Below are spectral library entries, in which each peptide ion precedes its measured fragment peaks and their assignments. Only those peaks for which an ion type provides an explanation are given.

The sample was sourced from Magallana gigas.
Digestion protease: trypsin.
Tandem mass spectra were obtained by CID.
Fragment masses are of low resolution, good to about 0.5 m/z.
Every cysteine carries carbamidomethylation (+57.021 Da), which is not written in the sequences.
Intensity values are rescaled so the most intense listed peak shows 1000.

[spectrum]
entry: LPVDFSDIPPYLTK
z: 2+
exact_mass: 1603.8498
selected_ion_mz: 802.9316
425.3 (65) <b4>
572.3 (59) <b5>
697.8 (82) <y12^2+>
700.4 (86) <y6-H2O>
718.5 (1000) <y6>
719.5 (346) <y6 M+1>
774.4 (256) <b7>
775.5 (128) <b7 M+1>
794.0 (457) <prec-H2O^2+>
831.5 (238) <y7>
832.5 (125) <y7 M+1>
869.5 (57) <b8-H2O>
887.5 (297) <b8>
888.5 (147) <b8 M+1>
1033.5 (204) <y9>
1034.5 (119) <y9 M+1>
1180.6 (103) <y10>
1181.6 (64) <y10 M+1>
1295.7 (133) <y11>
1296.7 (98) <y11 M+1>
Estimated confidence: 0.99

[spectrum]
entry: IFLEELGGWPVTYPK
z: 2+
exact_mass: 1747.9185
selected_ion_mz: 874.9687
407.3 (126) <y3>
508.3 (177) <y4>
632.4 (149) <b5>
704.4 (1000) <y6>
705.4 (382) <y6 M+1>
727.5 (264) <b6-H2O>
745.2 (497) <b6 or y13^2+>
802.5 (339) <b7>
859.5 (237) <b8>
860.6 (140) <b8 M+1>
865.7 (553) <prec-H2O^2+>
890.5 (327) <y7>
947.3 (514) <y8>
1004.5 (924) <y9>
1005.6 (366) <y9 M+1>
1045.5 (671) <b9>
1046.5 (391) <b9 M+1>
1117.6 (224) <y10>
1118.5 (154) <y10 M+1>
1241.6 (258) <b11>
1242.6 (238) <b11 M+1>
1246.6 (125) <y11>
1342.7 (131) <b12>
1375.6 (168) <y12>
1376.6 (146) <y12 M+1>
1505.7 (297) <b13>
1506.8 (234) <b13 M+1>
1602.7 (168) <b14>
1603.7 (162) <b14 M+1>
Estimated confidence: 0.99

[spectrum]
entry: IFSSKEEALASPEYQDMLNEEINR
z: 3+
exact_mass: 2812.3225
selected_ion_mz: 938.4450
660.4 (102) <y5>
774.4 (253) <y6>
826.1 (1000) <y13^2+>
869.6 (751) <y14^2+>
887.5 (245) <y7>
888.4 (165) <y7 M+1>
892.4 (161) <b8>
893.4 (103) <b8 M+1>
961.7 (120) <y16^2+>
1005.5 (299) <b9>
1018.5 (148) <y8>
1020.5 (139) <b18^2+>
1076.5 (734) <b10>
1133.5 (226) <y9>
1134.5 (163) <y9 M+1>
1163.5 (482) <b11>
1164.5 (276) <b11 M+1>
Estimated confidence: 0.99

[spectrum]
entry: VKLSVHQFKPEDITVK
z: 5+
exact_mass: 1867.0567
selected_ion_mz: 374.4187
120.2 (39) <imm F>
147.1 (30) <y1>
246.2 (119) <y2>
347.3 (325) <y3>
447.9 (148) <y11^3+>
461.4 (183) <b8-H2O^2+>
470.5 (1000) <b8^2+ or b12^3+>
508.1 (633) <b13^3+>
Estimated confidence: 0.99

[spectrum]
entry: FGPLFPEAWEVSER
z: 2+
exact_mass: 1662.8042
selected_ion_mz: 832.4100
387.4 (61) <a4>
391.3 (25) <y3>
415.3 (53) <b4>
534.3 (159) <a5>
544.3 (41) <b5-H2O>
562.3 (316) <b5>
563.3 (115) <b5 M+1>
619.4 (25) <y5>
625.5 (31) <y10^2+>
730.6 (276) <y12^2+>
805.4 (37) <y6>
876.5 (27) <y7>
1005.6 (23) <y8>
1045.5 (19) <b9>
1102.5 (1000) <y9>
1103.5 (564) <y9 M+1>
1249.6 (118) <y10>
1250.6 (92) <y10 M+1>
1273.7 (24) <b11>
1489.8 (23) <b13>
Estimated confidence: 0.99